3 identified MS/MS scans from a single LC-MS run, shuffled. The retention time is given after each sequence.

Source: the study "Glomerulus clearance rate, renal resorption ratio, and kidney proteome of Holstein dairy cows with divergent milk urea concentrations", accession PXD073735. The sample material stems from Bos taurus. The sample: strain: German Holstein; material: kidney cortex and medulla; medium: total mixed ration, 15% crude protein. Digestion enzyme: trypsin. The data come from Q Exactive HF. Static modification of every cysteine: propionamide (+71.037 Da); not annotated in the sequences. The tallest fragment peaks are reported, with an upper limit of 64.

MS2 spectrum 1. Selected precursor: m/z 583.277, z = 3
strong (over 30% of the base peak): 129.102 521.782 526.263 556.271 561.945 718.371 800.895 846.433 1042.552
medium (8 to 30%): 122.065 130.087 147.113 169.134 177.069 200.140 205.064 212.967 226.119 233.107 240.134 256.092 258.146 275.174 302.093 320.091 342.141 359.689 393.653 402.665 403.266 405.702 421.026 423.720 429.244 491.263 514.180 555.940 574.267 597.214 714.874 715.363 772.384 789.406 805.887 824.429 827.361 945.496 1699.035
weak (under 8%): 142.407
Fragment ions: y1-H2O (129.102) | y1-NH3 (130.087) | y1 (147.113) | a2 (177.069) | b2 (205.064) | b3-CH4SO (256.092) | y2-NH3 (258.146) | y2 (275.174) | b3 (320.091) | y6 2+ (359.689) | b7-NH3 2+ (393.653) | y3 (403.266) | y8 2+ (423.720) | b5-CH4SO (514.180) | y10 2+ (521.782) | precursor-CH4SO 3+ (561.945) | y13 2+ (714.874) | y6 (718.371) | y14 2+ (772.384) | y7 (789.406) | y15 2+ (800.895) | y8 (846.433) | y9 (945.496) | y10 (1042.552)
Putative IDs:
* M(ox)GDEEKPVGAGEEKQK (99%)
Recorded at 8.9 min

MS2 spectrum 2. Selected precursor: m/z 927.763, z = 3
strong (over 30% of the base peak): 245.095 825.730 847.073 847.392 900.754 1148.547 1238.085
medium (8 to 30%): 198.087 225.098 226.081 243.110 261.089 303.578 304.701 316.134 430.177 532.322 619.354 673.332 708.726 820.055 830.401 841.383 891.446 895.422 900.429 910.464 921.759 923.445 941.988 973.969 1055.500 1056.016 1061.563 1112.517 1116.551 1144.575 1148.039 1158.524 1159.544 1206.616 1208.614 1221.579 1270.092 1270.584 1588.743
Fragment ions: b2-H2O (225.098) | b2-NH3 (226.081) | b2 (243.110) | internal PM(ox)A (316.134) | internal NPM(ox)A (430.177) | y4 (532.322) | y5 (619.354) | y11 2+ (673.332) | y14 2+ (830.401) | y16-CH4SO 2+ (891.446) | precursor-H2O 3+ (921.759) | y16 2+ (923.445) | y17 2+ (973.969) | y18 2+ (1055.500) | y9 (1061.563) | y19 2+ (1112.517) | y20 2+ (1148.039) | y20 2+ M+1 (1148.547) | y10 (1208.614) | y21 2+ (1221.579) | y22-CH4SO 2+ (1238.085) | y22 2+ (1270.092) | y22 2+ M+1 (1270.584) | y13 (1588.743)
Putative IDs:
* QNPM(ox)ANYTSVANEHM(ox)NQSISPFIR (99%)
Recorded at 45.9 min

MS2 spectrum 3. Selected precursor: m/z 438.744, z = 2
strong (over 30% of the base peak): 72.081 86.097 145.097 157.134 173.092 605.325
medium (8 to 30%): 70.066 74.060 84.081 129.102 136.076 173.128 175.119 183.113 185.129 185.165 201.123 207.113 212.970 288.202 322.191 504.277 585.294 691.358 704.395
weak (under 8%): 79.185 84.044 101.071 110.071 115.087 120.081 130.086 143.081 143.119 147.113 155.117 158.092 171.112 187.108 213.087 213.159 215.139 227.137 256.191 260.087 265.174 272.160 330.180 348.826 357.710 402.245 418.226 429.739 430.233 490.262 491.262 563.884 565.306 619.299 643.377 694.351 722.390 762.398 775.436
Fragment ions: imm. V (72.081) | a1 (74.060) | imm. E-H2O (84.044) | imm. L/I (86.097) | internal AV-CO (143.119) | a2 (145.097) | y1-NH3 (158.092) | internal AV (171.112) | b2 (173.092) | internal VT-CO (173.128) | y1 (175.119) | internal VT-H2O (183.113) | internal VT (201.123) | b3 (272.160) | y2 (288.202) | precursor-H2O 2+ (429.739) | precursor-NH3 2+ (430.233) | y4 (504.277) | y5 (605.325) | y6 (704.395) | y7 (775.436)
Putative IDs:
* TAVTSELR (99%)
Recorded at 20.4 min